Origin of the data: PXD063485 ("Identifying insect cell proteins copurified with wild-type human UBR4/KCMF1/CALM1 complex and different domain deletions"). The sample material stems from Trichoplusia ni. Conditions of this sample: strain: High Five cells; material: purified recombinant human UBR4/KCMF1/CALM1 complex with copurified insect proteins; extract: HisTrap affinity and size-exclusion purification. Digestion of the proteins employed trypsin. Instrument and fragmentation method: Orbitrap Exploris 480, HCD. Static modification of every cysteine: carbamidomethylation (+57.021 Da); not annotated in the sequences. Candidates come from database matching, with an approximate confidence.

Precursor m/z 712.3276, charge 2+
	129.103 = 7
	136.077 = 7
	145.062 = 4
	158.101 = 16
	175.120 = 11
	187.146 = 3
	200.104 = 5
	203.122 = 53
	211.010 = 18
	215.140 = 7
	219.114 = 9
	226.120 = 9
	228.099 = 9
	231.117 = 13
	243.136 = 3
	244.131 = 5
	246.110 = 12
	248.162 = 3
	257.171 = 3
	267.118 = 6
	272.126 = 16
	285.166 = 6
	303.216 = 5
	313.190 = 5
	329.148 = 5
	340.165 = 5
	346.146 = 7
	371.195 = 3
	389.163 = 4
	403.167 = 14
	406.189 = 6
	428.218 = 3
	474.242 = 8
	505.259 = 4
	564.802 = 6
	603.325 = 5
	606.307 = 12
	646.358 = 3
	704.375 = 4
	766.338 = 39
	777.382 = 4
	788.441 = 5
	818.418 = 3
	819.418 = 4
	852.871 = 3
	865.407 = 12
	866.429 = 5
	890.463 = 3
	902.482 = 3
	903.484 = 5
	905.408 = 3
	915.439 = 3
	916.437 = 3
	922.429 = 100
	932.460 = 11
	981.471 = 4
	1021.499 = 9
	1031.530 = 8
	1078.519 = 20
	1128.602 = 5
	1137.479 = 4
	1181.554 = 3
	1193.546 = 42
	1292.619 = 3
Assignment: MVDGVGVCTVCAR (confidence 0.99)
Modifications: only the fixed ones; Formula: C56H98N18O19S3; Calculated monoisotopic mass: 1422.6418 Da; Mass error: -0.8 ppm; Backbone bonds with an ion: 11 of 12; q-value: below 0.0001; Source protein: Protein purity of essence (LOC113494523, A0A7E5VK81); Organism: Trichoplusia ni; Residues whose order the peaks leave open: C11-A12
Matched peaks:
	129.103 = 7 <none>
	136.077 = 7 <none>
	145.062 = 4 <none>
	158.101 = 16 <none>
	175.120 = 11 <y1>
	187.146 = 3 <none>
	200.104 = 5 <none>
	203.122 = 53 <a2>
	211.010 = 18 <none>
	215.140 = 7 <none>
	219.114 = 9 <none>
	226.120 = 9 <none>
	228.099 = 9 <none>
	231.117 = 13 <b2>
	243.136 = 3 <none>
	244.131 = 5 <none>
	246.110 = 12 <none>
	248.162 = 3 <none>
	257.171 = 3 <none>
	267.118 = 6 <none>
	272.126 = 16 <internal VDG>
	285.166 = 6 <none>
	303.216 = 5 <none>
	313.190 = 5 <internal GVGV>
	329.148 = 5 <internal DGVG>
	340.165 = 5 <none>
	346.146 = 7 <b3>
	371.195 = 3 <internal VDGV>
	389.163 = 4 <y3-NH3>
	403.167 = 14 <b4>
	406.189 = 6 <y3>
	428.218 = 3 <none>
	474.242 = 8 <none>
	505.259 = 4 <y4>
	564.802 = 6 <none>
	603.325 = 5 <none>
	606.307 = 12 <y5>
	646.358 = 3 <none>
	704.375 = 4 <none>
	766.338 = 39 <y6>
	777.382 = 4 <none>
	788.441 = 5 <none>
	818.418 = 3 <none>
	819.418 = 4 <none>
	852.871 = 3 <none>
	865.407 = 12 <y7>
	866.429 = 5 <none>
	890.463 = 3 <none>
	902.482 = 3 <none>
	903.484 = 5 <none>
	905.408 = 3 <y8-NH3>
	915.439 = 3 <none>
	916.437 = 3 <none>
	922.429 = 100 <y8>
	932.460 = 11 <none>
	981.471 = 4 <none>
	1021.499 = 9 <y9>
	1031.530 = 8 <none>
	1078.519 = 20 <y10>
	1128.602 = 5 <none>
	1137.479 = 4 <none>
	1181.554 = 3 <none>
	1193.546 = 42 <y11>
	1292.619 = 3 <y12>